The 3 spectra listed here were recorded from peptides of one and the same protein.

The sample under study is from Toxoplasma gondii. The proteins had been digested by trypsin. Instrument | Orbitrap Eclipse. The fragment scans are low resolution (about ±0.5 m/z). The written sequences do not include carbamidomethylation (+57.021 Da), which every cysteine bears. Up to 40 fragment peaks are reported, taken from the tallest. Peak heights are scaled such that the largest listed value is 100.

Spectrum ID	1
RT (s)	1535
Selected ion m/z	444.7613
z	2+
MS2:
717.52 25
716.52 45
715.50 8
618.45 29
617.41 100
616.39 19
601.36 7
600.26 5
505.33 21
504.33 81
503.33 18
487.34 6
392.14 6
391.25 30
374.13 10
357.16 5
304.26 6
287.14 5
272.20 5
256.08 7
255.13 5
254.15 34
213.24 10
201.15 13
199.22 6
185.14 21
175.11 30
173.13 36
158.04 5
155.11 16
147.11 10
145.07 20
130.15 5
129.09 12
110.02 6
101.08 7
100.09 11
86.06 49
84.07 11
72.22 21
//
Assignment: ATVLLSER
Assignment confidence: 99%
Other contenders: nothing close
Peak assignments:
72.22  imm(V)
86.06  imm(L/I)
145.07  a2
155.11  b2-H2O
158.04  y1-NH3
173.13  b2
175.11  y1
254.15  b3-H2O
272.20  b3
287.14  y2-NH3
304.26  y2
374.13  y3-NH3
391.25  y3
392.14  y3 iso1
487.34  y4-NH3
504.33  y4
505.33  y4 iso1
617.41  y5
618.45  y5 iso1
716.52  y6
717.52  y6 iso1

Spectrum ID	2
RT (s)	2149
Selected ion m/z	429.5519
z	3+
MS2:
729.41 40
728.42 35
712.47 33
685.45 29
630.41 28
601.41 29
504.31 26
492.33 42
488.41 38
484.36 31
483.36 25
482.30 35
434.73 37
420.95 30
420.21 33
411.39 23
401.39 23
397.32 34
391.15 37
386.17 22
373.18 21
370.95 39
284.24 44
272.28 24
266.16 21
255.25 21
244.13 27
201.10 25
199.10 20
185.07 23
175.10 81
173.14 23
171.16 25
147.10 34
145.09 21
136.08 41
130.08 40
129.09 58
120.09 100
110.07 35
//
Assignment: CTEIASDILHK
Assignment confidence: 99%
Other contenders: nothing close
Peak assignments:
110.07  imm(H)
147.10  y1
199.10  y3^2
244.13  b2-H2O
266.16  y2-H2O
284.24  y2
373.18  b3-H2O
391.15  b3
397.32  y3
492.33  y4-H2O
504.31  b4
712.47  y6

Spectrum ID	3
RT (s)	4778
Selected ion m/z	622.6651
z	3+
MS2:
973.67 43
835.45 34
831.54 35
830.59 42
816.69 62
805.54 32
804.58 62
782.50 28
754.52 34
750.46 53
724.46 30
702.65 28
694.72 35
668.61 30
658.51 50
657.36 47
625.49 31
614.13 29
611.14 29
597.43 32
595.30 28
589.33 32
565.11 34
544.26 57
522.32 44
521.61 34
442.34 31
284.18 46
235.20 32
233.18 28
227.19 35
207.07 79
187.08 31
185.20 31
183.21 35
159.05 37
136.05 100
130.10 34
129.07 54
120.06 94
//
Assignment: AYDEKVENLFLFLHK
Assignment confidence: 99%
Other contenders: nothing close
Peak assignments:
120.06  imm(F)
129.07  y1-H2O
136.05  imm(Y)
207.07  a2
235.20  b2
284.18  y2
544.26  y4
657.36  y5
694.72  y11^2
804.58  y6
805.54  y6 iso1
816.69  y13^2
835.45  b7

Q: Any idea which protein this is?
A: Guanylate-binding protein, N-terminal domain-containing protein (TGME49_304990, A0A125YQM6).

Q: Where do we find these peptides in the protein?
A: AYDEKVENLFLFLHK (819-833), CTEIASDILHK (927-937), ATVLLSER (1064-1071).

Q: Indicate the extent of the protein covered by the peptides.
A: 34 of 1281 residues (3%).